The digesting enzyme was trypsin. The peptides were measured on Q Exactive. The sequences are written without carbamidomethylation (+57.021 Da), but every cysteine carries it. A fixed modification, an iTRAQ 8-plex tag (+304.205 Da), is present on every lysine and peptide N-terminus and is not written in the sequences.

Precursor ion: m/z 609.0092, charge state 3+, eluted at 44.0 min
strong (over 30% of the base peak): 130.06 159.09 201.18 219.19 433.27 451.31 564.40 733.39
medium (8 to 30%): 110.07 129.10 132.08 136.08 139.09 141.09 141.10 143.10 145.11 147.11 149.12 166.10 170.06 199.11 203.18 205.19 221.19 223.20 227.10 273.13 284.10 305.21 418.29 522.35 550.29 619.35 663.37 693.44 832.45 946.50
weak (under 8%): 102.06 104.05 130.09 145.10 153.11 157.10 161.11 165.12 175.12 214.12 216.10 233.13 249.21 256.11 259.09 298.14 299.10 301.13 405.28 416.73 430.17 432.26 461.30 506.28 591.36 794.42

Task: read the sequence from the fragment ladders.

Precursor: m/z 609.0092; charge: 3+; neutral mass: 1824.006 Da.

y-ion series, C-terminus onward, starting at 19.018 (water plus a proton):
y1 451.31: +432.29 = K(+304.21)
y2 564.40: +113.09 = L/I
y3 693.44: +129.04 = E
Step from the final y ion to the whole peptide (MH+): 1131.57 = a gap that this step does not resolve

b series, reading in from the N-terminus, initial value a proton (1.007):
b1 433.27: +432.26 = Q with the terminal +304.21
b2 619.35: +186.08 = W
b3 733.39: +114.04 = N
b4 832.45: +99.06 = V
b5 946.50: +114.05 = N

Joining the ladders at b 946.50 and y 693.44: 186.08 = W

The peptide assignment is QWNVNWEIK, for which the calculated mass is 1824.014 Da. Caveat: nothing in these steps tells L from I.

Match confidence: firm, 99%
Annotation:
102.06	immonium E
159.09	immonium W
214.12	internal NV
273.13	internal WN-28
301.13	internal WN
305.21	whole tag
405.28	a1
430.17	internal NWE
433.27	b1
451.31	y1
564.40	y2
591.36	a2
619.35	b2
693.44	y3
733.39	b3
832.45	b4
946.50	b5